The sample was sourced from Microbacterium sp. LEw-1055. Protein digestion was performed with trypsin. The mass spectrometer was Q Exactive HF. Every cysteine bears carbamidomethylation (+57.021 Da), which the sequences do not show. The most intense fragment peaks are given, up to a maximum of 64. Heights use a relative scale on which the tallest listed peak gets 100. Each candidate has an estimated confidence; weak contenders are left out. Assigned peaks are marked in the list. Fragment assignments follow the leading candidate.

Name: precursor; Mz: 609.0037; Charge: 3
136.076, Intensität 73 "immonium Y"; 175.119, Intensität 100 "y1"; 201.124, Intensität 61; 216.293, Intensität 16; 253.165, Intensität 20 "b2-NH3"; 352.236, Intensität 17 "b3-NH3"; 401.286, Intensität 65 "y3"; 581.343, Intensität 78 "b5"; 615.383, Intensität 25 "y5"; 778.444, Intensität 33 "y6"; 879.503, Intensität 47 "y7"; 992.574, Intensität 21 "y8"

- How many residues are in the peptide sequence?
  The peptide is 15 residues long.

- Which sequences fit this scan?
  LRVPDHDLTYVDLIR (99%)

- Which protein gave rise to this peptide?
  Glutamate--tRNA ligase (gltX, A0A147F7E1, Microbacterium testaceum), residues 168 to 182.

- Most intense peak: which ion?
  The peak at m/z 175.119 comes from y1, that is, the last residue (R), charge 1+.

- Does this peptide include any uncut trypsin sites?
  No cut occurred after R2, so the count is 1.